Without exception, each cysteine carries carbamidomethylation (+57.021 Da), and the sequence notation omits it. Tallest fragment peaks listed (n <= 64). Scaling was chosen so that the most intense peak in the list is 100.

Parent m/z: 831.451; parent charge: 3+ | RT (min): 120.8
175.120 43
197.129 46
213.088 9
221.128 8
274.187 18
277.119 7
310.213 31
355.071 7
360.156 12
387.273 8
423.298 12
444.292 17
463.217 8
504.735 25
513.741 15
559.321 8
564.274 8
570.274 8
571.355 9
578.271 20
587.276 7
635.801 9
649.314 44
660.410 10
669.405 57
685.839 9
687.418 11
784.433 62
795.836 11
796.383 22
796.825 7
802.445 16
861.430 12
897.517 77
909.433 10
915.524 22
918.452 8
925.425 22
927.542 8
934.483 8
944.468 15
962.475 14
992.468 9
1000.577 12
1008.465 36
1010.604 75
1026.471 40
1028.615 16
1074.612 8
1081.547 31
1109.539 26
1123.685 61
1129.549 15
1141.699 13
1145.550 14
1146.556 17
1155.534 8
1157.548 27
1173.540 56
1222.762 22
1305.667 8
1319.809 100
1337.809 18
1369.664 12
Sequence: unknown

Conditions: The sample originates from Chlamydomonas reinhardtii. Digest: trypsin. Instrument of acquisition: Orbitrap Exploris 480.